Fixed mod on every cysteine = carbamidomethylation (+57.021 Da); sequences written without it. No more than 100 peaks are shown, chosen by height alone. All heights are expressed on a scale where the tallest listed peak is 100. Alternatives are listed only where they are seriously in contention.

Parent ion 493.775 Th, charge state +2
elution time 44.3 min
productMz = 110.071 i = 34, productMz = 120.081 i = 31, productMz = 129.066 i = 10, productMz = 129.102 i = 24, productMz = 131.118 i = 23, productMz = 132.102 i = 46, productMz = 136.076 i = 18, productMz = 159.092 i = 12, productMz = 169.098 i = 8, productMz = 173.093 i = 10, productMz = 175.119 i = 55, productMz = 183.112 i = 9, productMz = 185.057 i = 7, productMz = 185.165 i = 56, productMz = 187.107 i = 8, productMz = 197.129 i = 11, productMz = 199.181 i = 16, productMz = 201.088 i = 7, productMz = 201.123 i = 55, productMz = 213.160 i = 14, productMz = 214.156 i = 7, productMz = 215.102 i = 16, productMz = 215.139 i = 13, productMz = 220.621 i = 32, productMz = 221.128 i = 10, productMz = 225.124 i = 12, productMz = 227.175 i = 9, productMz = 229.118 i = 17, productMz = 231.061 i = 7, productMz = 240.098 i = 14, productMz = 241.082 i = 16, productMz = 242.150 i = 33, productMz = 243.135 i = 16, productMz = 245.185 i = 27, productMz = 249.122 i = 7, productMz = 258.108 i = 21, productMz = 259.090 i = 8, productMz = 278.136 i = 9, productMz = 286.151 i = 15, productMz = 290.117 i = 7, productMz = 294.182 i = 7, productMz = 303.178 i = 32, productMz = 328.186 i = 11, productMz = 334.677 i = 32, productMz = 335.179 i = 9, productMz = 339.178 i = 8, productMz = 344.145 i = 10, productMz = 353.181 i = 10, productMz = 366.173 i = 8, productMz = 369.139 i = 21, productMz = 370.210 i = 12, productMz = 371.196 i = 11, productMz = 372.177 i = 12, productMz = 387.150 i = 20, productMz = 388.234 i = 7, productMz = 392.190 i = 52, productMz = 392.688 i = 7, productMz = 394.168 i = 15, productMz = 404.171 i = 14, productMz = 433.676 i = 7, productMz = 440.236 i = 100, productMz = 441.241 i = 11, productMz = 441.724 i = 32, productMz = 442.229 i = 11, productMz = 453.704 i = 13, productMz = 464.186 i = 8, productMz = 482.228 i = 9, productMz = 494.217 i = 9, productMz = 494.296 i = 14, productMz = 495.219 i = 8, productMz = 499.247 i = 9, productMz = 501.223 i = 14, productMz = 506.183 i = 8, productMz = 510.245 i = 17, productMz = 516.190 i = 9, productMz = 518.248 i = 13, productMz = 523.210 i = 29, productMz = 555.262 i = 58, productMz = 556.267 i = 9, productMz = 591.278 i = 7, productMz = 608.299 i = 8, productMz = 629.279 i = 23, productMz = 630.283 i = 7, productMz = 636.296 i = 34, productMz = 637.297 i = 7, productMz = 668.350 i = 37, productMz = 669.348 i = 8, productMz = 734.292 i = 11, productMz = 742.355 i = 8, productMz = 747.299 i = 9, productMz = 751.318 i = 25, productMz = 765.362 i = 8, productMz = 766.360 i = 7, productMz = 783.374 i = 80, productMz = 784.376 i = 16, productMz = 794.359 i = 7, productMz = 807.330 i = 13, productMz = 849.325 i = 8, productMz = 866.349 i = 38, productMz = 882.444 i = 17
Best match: LEEEQIIL
Posterior probability: 0.85
Runners-up: none
Molecular formula: C44H75N9O16
Theoretical neutral mass: 985.5332 Da
Explained intensity: 10%
Bonds covered: 6 of 7
Taxon: Homo sapiens
Stretches of unproven order: L1-E2
Matched peaks:
132.102 y1+
215.139 a2+
225.124 b2-H2O+
227.175 y2-H2O+
243.135 b2+
245.185 y2+
372.177 b3+
501.223 b4+
629.279 b5+
630.283 b5+ isotope

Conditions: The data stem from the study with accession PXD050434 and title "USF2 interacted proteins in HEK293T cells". Origin (species): Homo sapiens. The protease here was trypsin. Peptides were fragmented with HCD and the spectra were recorded on Orbitrap Exploris 240.